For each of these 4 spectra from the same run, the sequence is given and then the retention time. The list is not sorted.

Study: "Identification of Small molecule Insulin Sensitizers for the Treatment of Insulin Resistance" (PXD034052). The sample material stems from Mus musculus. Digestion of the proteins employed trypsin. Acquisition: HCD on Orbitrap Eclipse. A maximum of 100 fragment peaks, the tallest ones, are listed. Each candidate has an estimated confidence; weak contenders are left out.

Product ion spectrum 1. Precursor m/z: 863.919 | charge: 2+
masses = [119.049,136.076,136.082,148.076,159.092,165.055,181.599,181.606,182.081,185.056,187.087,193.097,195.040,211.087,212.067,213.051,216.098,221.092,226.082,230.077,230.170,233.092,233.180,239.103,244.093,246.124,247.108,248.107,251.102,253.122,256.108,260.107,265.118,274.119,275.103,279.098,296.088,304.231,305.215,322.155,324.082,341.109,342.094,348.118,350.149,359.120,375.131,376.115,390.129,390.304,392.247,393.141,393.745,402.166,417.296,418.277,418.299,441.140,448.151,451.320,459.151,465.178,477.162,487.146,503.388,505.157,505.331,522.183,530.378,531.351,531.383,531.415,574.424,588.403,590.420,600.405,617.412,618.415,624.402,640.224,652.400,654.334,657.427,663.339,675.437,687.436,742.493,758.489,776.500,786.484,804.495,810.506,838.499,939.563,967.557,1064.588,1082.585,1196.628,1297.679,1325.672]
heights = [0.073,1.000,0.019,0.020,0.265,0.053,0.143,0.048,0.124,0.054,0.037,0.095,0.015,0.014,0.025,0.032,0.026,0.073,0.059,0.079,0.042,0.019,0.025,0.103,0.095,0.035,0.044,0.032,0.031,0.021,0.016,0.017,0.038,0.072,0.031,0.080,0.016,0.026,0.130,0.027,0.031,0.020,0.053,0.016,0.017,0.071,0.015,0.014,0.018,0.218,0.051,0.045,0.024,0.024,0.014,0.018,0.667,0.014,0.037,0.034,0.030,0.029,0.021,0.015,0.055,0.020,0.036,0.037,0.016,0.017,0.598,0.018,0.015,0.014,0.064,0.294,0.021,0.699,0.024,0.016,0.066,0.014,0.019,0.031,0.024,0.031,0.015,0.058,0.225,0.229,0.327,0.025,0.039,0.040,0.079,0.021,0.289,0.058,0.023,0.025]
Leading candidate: [TMTpro]-LISWYDNEYGY
Assignment confidence: 99%
Next best: -
Identified fragments: Imm-Y = 136.076 | b3 = 618.415 | b1 = 418.299 | b2 = 531.383 | b4 = 804.495 | b3-H2O = 600.405 | b6 = 1082.585 | Imm-W = 159.092 | b4-H2O = 786.484 | a4 = 776.500 | a1 = 390.304 | intact tag = 305.215 | y1 = 182.081 | y2 = 239.103 | int NE = 244.093 | int YD = 279.098 | int DN = 230.077 | b5 = 967.557 | y2-H2O = 221.092 | int SW = 274.119 | int DNE = 359.120 | a3 = 590.420 | int NE-H2O = 226.082 | b7 = 1196.628 | a2 = 503.388 | int YDN = 393.141 | a5 = 939.563 | int YDNE = 522.183 | int SW-CO = 246.124 | int YD-CO = 251.102 | int WYD = 465.178 | int WY-CO = 322.155 | int NE-CO = 216.098 | b8 = 1325.672 | y3 = 402.166 | a8 = 1297.679 | int DNE-H2O = 341.109 | int WY = 350.149 | int SW-H2O = 256.108
RT: 63.9 min

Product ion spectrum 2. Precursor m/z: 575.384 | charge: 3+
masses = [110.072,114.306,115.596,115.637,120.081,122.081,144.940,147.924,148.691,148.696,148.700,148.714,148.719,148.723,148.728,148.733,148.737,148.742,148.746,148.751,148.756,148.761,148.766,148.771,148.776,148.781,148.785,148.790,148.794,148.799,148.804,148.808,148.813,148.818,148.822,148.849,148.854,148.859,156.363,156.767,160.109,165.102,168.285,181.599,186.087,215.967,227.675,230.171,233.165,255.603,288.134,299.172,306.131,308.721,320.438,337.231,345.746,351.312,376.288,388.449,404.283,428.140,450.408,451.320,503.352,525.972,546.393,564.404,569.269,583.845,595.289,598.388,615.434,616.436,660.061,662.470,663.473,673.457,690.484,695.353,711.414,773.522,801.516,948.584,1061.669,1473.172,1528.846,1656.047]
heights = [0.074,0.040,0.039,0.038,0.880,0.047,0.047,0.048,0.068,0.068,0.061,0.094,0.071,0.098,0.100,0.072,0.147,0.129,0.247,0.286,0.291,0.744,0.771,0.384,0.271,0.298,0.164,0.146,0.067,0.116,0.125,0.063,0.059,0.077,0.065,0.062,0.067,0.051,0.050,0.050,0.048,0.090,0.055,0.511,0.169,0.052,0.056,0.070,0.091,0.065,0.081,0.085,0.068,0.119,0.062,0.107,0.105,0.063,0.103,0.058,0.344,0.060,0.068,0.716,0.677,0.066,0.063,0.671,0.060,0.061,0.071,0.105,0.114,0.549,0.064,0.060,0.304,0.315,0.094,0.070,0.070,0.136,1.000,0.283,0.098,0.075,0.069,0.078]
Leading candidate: [TMTpro]-VVLGQFLVLK[TMTpro]
Assignment confidence: 99%
Next best: -
Identified fragments: b5 = 801.516 | Imm-F = 120.081 | y1 = 451.320 | b2 = 503.352 | y2 = 564.404 | b3 = 616.436 | b1 = 404.283 | b4 = 673.457 | y3 = 663.473 | b6 = 948.584 | a5 = 773.522 | a1 = 376.288 | b7 = 1061.669 | int LGQ = 299.172 | y2-H2O = 546.393
RT: 80.7 min

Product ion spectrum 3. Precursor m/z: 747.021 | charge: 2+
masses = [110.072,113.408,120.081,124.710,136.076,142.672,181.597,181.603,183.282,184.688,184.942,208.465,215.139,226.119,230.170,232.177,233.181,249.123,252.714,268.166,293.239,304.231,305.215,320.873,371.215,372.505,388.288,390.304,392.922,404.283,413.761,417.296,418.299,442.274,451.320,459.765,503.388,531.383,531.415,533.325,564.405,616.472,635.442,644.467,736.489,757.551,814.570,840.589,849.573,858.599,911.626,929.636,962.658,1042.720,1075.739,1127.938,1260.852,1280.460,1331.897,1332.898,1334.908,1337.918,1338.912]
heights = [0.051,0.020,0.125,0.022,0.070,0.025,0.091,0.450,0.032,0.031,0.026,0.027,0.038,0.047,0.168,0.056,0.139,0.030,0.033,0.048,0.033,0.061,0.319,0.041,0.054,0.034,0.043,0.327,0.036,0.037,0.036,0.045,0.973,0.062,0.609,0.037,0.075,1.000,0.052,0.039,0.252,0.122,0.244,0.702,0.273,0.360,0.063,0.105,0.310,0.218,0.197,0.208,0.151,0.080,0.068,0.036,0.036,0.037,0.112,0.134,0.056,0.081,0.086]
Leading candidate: [TMTpro]-LLILTAIK[TMTpro]
Assignment confidence: 99%
Next best: -
Identified fragments: b2 = 531.383 | b1 = 418.299 | b3 = 644.467 | y1 = 451.320 | b4 = 757.551 | a1 = 390.304 | intact tag = 305.215 | y5 = 849.573 | y4 = 736.489 | y2 = 564.405 | y3 = 635.442 | b5 = 858.599 | b6 = 929.636 | b6-H2O = 911.626 | y6 = 962.658 | a3 = 616.472 | b5-H2O = 840.589 | b7 = 1042.720 | a2 = 503.388 | y7 = 1075.739 | int LT = 215.139
RT: 75.4 min

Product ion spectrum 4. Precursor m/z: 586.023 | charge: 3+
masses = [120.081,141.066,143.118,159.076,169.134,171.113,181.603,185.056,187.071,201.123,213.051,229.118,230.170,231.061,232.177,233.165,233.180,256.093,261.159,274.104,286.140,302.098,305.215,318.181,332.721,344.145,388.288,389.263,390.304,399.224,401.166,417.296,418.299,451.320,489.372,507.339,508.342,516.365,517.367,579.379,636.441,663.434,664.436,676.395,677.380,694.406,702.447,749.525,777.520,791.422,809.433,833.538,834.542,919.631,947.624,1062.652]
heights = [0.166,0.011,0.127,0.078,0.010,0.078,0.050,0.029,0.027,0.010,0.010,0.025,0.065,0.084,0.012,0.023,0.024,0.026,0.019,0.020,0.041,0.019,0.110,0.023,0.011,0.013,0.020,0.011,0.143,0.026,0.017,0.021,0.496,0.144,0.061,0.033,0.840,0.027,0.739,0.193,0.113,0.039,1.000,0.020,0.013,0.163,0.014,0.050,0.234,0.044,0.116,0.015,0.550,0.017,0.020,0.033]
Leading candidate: [TMTpro]-LVFLGLDN[Deamidated]AGK[TMTpro]
Assignment confidence: 99%
Next best: -
Identified fragments: b3 = 664.436 | y2 = 508.342 | b2 = 517.367 | b5 = 834.542 | b1 = 418.299 | b4 = 777.520 | y3 = 579.379 | Imm-F = 120.081 | y4 = 694.406 | y1 = 451.320 | a1 = 390.304 | int LG-CO = 143.118 | y5 = 809.433 | a3 = 636.441 | intact tag = 305.215 | int DN[Deamidated] = 231.061 | int LG = 171.113 | int N[Deamidated]A-CO = 159.076 | a2 = 489.372 | a4 = 749.525 | y5-H2O = 791.422 | int GLD = 286.140 | b7 = 1062.652 | int N[Deamidated]A = 187.071 | int LGLD = 399.224 | int LD = 229.118 | int FL-CO = 233.165 | int FLG = 318.181 | y4-H2O = 676.395 | b6 = 947.624 | int DN[Deamidated]A = 302.098 | int FL = 261.159 | int GLDN[Deamidated] = 401.166 | a6 = 919.631 | int LDN[Deamidated] = 344.145 | y4-NH3 = 677.380 | int LD-CO = 201.123
RT: 64.6 min